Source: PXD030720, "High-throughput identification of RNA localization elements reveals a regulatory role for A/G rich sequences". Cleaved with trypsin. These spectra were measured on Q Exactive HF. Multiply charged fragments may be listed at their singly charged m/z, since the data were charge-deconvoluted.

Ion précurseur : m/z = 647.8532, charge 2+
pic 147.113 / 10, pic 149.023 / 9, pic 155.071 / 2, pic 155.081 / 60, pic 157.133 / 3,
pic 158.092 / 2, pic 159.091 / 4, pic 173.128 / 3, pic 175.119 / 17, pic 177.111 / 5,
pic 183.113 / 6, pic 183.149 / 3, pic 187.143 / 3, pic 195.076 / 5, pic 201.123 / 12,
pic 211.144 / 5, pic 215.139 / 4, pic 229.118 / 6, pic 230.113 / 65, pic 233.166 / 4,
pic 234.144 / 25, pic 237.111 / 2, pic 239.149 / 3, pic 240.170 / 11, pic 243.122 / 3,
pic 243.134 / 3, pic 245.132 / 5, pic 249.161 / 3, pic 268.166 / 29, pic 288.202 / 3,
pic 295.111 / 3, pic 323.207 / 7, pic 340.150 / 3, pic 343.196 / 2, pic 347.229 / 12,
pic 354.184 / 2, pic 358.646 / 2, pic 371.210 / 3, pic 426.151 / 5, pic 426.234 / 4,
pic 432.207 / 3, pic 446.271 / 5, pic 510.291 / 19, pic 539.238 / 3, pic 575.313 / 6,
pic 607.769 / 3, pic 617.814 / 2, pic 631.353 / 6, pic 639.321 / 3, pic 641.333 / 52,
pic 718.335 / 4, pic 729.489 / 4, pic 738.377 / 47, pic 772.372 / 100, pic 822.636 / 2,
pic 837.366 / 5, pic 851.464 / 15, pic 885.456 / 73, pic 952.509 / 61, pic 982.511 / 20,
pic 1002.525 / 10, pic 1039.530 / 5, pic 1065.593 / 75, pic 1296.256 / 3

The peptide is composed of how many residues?
A total of 11 residues.

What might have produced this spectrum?
TQLTLYESALR (99%)

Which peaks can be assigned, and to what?
y1 (175.119), y2 (288.202), y4 (446.271), y5 (575.313), y6 (738.377), y7 (851.464), y7²⁺ (426.234), y8 (952.509), y9 (1065.593), b2 (230.113), b3 (343.196), y1-NH3 (158.092)

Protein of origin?
FH1/FH2 domain-containing protein 1 (Fhod1, Q6P9Q4), residues 325 to 335.

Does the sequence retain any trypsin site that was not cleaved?
None were missed.

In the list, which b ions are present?
b2 and b3.

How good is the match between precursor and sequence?
The m/z should be 647.8537 in theory, so the error is -0.8 ppm.